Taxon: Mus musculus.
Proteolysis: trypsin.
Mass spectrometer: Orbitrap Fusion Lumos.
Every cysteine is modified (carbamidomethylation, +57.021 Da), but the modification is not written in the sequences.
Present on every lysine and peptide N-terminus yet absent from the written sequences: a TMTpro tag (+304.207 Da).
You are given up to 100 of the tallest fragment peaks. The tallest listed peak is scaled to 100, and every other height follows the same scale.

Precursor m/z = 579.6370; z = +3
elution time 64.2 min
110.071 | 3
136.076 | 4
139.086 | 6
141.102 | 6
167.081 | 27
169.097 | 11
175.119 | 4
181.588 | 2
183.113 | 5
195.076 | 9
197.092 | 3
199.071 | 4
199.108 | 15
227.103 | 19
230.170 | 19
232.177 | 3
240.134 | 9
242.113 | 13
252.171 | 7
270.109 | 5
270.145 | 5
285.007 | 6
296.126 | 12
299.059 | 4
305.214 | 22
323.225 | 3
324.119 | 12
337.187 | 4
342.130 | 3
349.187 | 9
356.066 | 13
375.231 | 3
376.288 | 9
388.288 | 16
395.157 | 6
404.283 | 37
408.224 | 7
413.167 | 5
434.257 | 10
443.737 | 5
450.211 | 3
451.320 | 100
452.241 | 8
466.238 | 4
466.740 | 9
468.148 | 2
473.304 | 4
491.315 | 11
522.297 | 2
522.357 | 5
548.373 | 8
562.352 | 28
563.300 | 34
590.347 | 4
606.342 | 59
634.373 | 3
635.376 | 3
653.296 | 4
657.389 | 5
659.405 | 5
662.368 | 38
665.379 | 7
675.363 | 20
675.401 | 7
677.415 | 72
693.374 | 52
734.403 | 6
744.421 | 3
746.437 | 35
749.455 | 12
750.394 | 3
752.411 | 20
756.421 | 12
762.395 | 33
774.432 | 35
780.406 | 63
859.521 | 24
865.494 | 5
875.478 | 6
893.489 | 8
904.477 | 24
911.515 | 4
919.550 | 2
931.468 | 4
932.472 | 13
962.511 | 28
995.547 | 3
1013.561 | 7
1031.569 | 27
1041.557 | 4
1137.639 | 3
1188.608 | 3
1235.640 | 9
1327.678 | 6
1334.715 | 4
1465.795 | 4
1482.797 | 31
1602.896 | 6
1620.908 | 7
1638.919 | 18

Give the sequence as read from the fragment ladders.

The neutral mass is 1735.889 Da for the 3+ precursor at m/z 579.6370.

b ions, from the N-terminus, starting at a proton (1.007):
b1 404.283: +403.276 = V with the terminal +304.21
b2 491.315: +87.032 = S
b3 606.342: +115.027 = D
b4 693.374: +87.032 = S
b5 780.406: +87.032 = S
b6 893.489: +113.083 = L/I
Gap between the last b ion and the whole peptide (MH+, less water): 825.40 = an unresolved gap

That gives VSDSSL<825.40>; these steps do not settle the rest. I and L are not distinguished.

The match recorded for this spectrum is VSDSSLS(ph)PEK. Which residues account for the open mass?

S(ph)PEK(tmtpro) accounts for the 825.40 gap (calc. 825.396).
Whole peptide: calculated 1735.889 Da, measured 1735.889.

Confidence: high, 99%
Identified fragments:
mz,ion
199.108,int(PE-CO)
227.103,int(PE)
305.214,cleaved tag
376.288,a1
404.283,b1
451.320,y1
473.304,b2-H2O
491.315,b2
562.352,y2-H2O
606.342,b3
659.405,y3-H2O
665.379,a4
675.363,b4-H2O
677.415,y3
693.374,b4
746.437,y4-H3PO4
752.411,a5
762.395,b5-H2O
780.406,b5
859.521,y5-H3PO4
865.494,a6
875.478,b6-H2O
893.489,b6
962.511,b7-H3PO4
1188.608,b9-H3PO4
1235.640,y9-H3PO4